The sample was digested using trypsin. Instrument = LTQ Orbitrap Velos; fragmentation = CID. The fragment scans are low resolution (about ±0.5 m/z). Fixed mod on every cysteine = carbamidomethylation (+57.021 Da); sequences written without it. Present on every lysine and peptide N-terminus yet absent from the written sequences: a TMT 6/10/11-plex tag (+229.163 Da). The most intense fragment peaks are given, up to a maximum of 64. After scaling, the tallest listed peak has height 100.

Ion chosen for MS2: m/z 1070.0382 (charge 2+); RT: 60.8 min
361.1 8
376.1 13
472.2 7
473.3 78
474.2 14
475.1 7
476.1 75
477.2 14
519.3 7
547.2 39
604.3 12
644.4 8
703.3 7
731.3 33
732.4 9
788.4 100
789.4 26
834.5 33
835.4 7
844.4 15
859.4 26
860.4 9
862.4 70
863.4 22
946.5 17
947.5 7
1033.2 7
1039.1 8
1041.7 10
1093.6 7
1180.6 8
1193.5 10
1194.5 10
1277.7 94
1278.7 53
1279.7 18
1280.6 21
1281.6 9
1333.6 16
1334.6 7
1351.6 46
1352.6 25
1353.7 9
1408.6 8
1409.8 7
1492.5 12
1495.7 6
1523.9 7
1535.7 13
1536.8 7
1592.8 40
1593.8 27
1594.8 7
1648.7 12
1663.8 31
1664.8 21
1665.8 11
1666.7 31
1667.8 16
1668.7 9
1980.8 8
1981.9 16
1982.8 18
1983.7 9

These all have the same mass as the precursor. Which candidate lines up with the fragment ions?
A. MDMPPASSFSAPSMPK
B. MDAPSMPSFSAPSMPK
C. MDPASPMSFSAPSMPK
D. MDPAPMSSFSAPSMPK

Option B, MDAPSMPSFSAPSMPK.

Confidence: 99%
Labelled peaks: 361.1 is b1, 376.1 is y1, 473.3 is y2, 474.2 is y2 13C, 476.1 is b2, 477.2 is b2 13C, 519.3 is a3, 547.2 is b3, 604.3 is y3, 644.4 is b4, 703.3 is a5, 731.3 is b5, 732.4 is b5 13C, 788.4 is y5, 789.4 is y5 13C, 834.5 is a6, 844.4 is b6-H2O, 859.4 is y6, 860.4 is y6 13C, 862.4 is b6, 863.4 is b6 13C, 946.5 is y7, 947.5 is y7 13C, 1093.6 is y8, 1180.6 is y9, 1193.5 is b9, 1277.7 is y10, 1278.7 is y10 13C, 1280.6 is b10, 1281.6 is b10 13C, 1333.6 is b11-H2O, 1334.6 is b11-H2O 13C, 1351.6 is b11, 1352.6 is b11 13C, 1408.6 is y11, 1409.8 is y11 13C, 1495.7 is y12, 1535.7 is b13, 1536.8 is b13 13C, 1592.8 is y13, 1593.8 is y13 13C, 1648.7 is b14-H2O, 1663.8 is y14, 1664.8 is y14 13C, 1666.7 is b14, 1667.8 is b14 13C